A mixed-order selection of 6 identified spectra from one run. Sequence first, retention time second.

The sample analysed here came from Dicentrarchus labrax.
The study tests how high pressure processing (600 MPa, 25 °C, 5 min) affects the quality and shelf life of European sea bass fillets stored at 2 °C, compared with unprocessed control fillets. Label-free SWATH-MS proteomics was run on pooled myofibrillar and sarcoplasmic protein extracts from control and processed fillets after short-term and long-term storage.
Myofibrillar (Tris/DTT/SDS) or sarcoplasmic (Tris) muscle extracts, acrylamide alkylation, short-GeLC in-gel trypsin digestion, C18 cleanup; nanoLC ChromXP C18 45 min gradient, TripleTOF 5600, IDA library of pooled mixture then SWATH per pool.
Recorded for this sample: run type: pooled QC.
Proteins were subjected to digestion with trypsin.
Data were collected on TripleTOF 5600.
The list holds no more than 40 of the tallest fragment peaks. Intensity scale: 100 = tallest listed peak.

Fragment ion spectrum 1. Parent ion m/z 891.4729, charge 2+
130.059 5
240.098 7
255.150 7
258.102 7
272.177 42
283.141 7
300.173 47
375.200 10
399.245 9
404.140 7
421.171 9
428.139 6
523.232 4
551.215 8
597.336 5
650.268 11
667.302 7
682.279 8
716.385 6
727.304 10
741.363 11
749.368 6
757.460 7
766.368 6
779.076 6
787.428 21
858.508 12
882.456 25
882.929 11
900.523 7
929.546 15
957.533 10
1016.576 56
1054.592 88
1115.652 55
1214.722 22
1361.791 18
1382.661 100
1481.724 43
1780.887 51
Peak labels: [(757.460, "y6"), (858.508, "y7 +T"), (929.546, "y8 +A"), (1016.576, "y9 +S"), (1115.652, "y10 +V"), (1214.722, "y11 +V"), (1361.791, "y12 +F"), (421.171, "b3 +QEY"), (667.302, "b5 +FV"), (766.368, "b6 +V"), (240.098, "b2-H2O"), (404.140, "b3-NH3"), (551.215, "b4-NH3"), (882.456, "precursor-H2O²⁺")]
Best candidate: QEYFVVSATLQDIIR
Probability correct: 99%
Lower-ranked matches: nothing close
Eluted at 42.1 min

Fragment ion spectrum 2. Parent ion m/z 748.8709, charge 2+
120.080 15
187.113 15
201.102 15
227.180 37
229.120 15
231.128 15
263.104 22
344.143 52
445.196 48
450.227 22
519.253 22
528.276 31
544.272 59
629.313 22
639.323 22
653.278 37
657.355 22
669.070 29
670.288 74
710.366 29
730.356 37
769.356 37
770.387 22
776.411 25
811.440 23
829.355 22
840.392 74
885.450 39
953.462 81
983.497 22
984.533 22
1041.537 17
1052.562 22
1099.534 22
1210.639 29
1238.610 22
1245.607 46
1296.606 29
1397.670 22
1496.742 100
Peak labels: [(670.288, "y5"), (769.356, "y6 +V"), (840.392, "y7 +A"), (953.462, "y8 +I"), (1052.562, "y9 +V"), (1296.606, "y11 +DE"), (1397.670, "y12 +T"), (445.196, "b4"), (544.272, "b5 +V"), (657.355, "b6 +I"), (639.323, "b6-H2O"), (710.366, "b7-H2O"), (1496.742, "precursor"), (229.120, "EV internal"), (120.080, "immonium F")]
Best candidate: VTDEVIAVFNDM(+15.99)K
Probability correct: 99%
Lower-ranked matches: nothing close
Eluted at 22.5 min

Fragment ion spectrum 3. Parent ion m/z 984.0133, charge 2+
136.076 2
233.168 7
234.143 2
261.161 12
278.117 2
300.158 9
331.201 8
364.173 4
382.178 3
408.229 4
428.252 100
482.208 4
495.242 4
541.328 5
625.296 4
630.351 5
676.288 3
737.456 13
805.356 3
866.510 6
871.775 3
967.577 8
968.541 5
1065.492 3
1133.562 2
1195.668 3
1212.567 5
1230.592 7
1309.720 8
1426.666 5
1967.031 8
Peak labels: [(234.143, "y2 +SK"), (331.201, "y3 +P"), (428.252, "y4 +P"), (541.328, "y5 +I"), (737.456, "y7 +PV"), (866.510, "y8 +E"), (1195.668, "y11 +DLT"), (1309.720, "y12 +N"), (261.161, "b2 +LF"), (408.229, "b3 +F"), (1230.592, "b10"), (1426.666, "b12 +PV"), (1212.567, "b10-H2O"), (233.168, "a2"), (1967.031, "precursor"), (278.117, "YN internal"), (382.178, "FFS internal"), (136.076, "immonium Y")]
Best candidate: LFFSYNDLTEPVIPPSK
Probability correct: 99%
Lower-ranked matches: nothing close
Eluted at 36.6 min

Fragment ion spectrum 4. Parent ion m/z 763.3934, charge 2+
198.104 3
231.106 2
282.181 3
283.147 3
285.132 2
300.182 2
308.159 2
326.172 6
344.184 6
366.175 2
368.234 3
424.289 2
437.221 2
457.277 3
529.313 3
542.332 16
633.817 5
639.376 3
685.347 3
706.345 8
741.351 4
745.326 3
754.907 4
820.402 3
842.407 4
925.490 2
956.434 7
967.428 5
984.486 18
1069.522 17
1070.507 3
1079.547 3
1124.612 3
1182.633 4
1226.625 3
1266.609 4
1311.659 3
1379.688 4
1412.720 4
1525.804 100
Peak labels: [(741.351, "y6"), (842.407, "y7 +T"), (956.434, "y8 +N"), (1069.522, "y9 +I"), (1182.633, "y10 +I"), (1311.659, "y11 +E"), (1412.720, "y12 +T"), (344.184, "b3 +LTE"), (457.277, "b4 +I"), (1379.688, "b12"), (326.172, "b3-H2O"), (1525.804, "precursor")]
Best candidate: LTEIINTDHENVK
Probability correct: 99%
Lower-ranked matches: nothing close
Eluted at 7.0 min

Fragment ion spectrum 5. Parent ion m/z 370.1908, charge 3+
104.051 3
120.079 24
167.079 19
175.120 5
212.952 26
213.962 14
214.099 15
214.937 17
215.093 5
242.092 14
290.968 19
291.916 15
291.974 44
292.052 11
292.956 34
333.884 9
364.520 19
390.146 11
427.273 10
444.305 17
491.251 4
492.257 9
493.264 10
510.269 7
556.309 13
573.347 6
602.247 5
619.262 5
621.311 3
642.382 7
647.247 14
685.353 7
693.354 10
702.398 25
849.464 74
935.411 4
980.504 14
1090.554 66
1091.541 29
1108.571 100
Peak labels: [(175.120, "y1 +R"), (444.305, "y3 +LR"), (573.347, "y4 +E"), (702.398, "y5 +E"), (849.464, "y6 +F"), (980.504, "y7 +M"), (427.273, "y3-NH3"), (685.353, "y5-NH3"), (242.092, "b2-H2O"), (390.146, "b3-NH3"), (647.247, "b5-H2O"), (364.520, "precursor-NH3³⁺"), (104.051, "immonium M"), (120.079, "immonium F")]
Best candidate: QMFEELRR
Probability correct: 99%
Lower-ranked matches: nothing close
Eluted at 6.4 min

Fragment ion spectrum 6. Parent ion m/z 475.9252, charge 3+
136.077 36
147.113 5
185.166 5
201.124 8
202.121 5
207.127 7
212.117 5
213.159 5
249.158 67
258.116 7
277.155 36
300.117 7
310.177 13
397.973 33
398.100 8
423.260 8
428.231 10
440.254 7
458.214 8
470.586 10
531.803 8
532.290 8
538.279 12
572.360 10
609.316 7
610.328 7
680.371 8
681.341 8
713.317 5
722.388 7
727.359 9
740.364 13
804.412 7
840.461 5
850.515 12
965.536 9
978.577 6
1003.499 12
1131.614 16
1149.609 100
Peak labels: [(147.113, "y1 +K"), (310.177, "y2 +Y"), (423.260, "y3 +L"), (538.279, "y4 +D"), (609.316, "y5 +A"), (850.515, "y7 +KL"), (965.536, "y8 +D"), (531.803, "y9²⁺ +P"), (1149.609, "y10 +S"), (277.155, "b2 +YI"), (1003.499, "b9"), (1131.614, "y10-H2O"), (249.158, "a2"), (201.124, "IS internal"), (300.117, "SPD internal"), (136.077, "immonium Y")]
Best candidate: YISPDKLADLYK
Probability correct: 99%
Lower-ranked matches: nothing close
Eluted at 19.0 min